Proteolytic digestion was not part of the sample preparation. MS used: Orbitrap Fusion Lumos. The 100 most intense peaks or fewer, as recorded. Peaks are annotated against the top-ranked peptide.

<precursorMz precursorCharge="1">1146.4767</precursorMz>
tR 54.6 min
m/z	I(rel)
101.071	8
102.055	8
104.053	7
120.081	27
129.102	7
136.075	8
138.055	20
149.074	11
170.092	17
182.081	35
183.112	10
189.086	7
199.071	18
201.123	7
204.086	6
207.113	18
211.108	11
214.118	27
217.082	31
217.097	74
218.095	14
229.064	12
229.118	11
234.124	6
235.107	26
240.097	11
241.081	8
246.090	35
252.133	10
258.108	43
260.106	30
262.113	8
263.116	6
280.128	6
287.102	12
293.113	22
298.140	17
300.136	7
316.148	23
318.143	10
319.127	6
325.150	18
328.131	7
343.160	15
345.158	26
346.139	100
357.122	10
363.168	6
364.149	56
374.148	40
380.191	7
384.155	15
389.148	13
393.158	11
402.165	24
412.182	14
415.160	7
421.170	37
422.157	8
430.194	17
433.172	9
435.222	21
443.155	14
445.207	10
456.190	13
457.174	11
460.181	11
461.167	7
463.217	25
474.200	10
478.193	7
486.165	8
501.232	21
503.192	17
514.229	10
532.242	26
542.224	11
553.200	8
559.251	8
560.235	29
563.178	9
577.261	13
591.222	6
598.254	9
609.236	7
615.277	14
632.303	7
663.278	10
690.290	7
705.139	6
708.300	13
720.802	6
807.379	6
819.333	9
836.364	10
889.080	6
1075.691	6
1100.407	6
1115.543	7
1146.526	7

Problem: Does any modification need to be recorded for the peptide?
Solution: No, none.

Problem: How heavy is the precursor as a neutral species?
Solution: With 1.00728 as the proton mass, (m/z − 1.00728) × 1 = 1145.469 Da.

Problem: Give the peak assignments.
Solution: 364.15 = b3; 421.17 = y3-H2O; 182.08 = y1; 560.24 = b5-NH3; 120.08 = immonium F; 235.11 = b2; 463.22 = b4; 293.11 = y2-H2O; 435.22 = a4; 207.11 = a2; 708.30 = b6; 577.26 = b5; 445.21 = b4-H2O; 836.36 = b7; 819.33 = b7-NH3; 553.20 = y4-NH3; 559.25 = b5-H2O; 102.06 = immonium E; 101.07 = immonium Q; 136.08 = immonium Y; 104.05 = immonium M; 690.29 = b6-H2O

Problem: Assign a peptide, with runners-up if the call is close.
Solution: FSEVNMQEY
P(correct): 99%

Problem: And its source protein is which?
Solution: Nuclear body protein SP140-like protein (SP140L, Q9H930), residues 126 to 134.

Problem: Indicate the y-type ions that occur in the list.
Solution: y1.

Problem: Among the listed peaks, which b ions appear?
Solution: b2, b3, b4, b5, b6 and b7.

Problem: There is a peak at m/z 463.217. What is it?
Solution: m/z 463.217 is labelled b4, which refers to the first 4 residues (FSEV), charge 1+.